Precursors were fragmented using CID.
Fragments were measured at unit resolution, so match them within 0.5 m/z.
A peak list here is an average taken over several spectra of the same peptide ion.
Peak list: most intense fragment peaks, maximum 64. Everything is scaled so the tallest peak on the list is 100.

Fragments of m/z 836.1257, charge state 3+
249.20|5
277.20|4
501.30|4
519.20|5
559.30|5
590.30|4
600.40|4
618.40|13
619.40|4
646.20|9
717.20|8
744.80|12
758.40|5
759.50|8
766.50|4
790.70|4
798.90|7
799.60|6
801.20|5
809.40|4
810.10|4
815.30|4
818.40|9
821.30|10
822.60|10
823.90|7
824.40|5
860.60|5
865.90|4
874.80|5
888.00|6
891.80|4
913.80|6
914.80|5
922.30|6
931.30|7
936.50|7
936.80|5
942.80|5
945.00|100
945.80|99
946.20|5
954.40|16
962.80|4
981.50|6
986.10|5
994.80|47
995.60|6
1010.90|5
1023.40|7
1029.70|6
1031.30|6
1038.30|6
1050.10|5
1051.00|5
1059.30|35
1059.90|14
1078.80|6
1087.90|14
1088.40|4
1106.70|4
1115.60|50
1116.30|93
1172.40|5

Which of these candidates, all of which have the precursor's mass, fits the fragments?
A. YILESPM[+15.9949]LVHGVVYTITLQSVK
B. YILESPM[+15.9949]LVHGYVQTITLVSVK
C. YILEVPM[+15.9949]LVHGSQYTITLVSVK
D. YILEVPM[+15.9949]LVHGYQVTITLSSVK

Option: C; peptide: YILEVPM[+15.9949]LVHGSQYTITLVSVK. How many b and y ions does each candidate match? 10 for A, 16 for B, 21 for C and 14 for D.

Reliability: 0.99
Peak labels: 277.20 b(2); 519.20 b(4); 618.40 b(5); 619.40 b(5) M+1; 646.20 y(6); 717.20 y(13)++; 759.50 y(7); 766.50 y(14)++; 822.60 y(15)++; 823.90 b(14)++; 860.60 y(8); 945.00 y(17)++; 981.50 b(17)++; 994.80 y(18)++; 1023.40 y(9); 1059.30 y(19)++; 1087.90 b(19)++; 1115.60 y(20)++